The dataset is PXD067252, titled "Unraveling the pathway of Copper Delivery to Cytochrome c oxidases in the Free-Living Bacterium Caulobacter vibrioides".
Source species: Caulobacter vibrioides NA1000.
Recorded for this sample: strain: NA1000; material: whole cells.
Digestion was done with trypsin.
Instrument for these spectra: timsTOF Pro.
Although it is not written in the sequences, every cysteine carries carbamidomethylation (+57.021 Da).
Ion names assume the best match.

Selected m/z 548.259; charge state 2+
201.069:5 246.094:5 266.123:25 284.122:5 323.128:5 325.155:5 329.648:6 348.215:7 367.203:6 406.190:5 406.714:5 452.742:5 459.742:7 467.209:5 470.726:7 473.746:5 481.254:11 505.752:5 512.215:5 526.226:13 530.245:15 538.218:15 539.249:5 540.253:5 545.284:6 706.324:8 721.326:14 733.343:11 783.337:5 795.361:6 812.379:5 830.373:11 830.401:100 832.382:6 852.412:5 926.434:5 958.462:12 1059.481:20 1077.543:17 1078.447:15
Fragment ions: 830.401 y7; 266.123 b2; 958.462 y8; 733.343 y6; 470.726 y8-H2O²⁺; 812.379 y7-H2O; 539.249 prec-H2O²⁺
Match: HQPSVDQER
Conf.: 90%
Also possible: n/a
Mods: none
Elemental formula: C44H70N16O17
Calculated monoisotopic mass: 1094.5105 Da
Intensity explained: 38%
Order taken from the database: S4-R9